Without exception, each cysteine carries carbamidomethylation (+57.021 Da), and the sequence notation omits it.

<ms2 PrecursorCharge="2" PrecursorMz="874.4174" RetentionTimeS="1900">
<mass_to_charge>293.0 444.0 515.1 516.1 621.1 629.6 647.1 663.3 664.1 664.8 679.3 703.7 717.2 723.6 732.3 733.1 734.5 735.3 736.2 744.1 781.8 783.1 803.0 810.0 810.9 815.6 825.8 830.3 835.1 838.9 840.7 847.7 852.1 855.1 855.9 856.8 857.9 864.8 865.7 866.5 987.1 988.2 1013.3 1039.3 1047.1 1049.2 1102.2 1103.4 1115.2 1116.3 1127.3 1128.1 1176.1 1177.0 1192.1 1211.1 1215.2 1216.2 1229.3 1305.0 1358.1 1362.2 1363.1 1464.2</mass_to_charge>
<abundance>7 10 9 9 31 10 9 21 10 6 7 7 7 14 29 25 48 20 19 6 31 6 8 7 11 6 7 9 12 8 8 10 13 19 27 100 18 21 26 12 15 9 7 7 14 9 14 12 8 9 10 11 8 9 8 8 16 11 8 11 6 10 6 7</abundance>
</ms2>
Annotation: 621.1 y6, 987.1 y9, 1102.2 y10, 1215.2 y11, 1362.2 y12, 732.3 y13++, 781.8 y14++, 1127.3 b10, 855.1 y8-H2O, 515.1 b5-H2O, 744.1 b7-NH3, 988.2 y9 isotope, 1103.4 y10 isotope, 1216.2 y11 isotope, 1363.1 y12 isotope
Interpretation: NAVTFIDNHDTGSTQK
Confidence: firm
Mods: none; Formula: C73H114N22O28; Error: +1.7 ppm; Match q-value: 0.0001

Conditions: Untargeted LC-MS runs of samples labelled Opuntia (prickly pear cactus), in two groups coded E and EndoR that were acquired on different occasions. Proteolytic enzyme: trypsin. Peptides were fragmented with CID. Fragment m/z values are accurate only to about 0.5.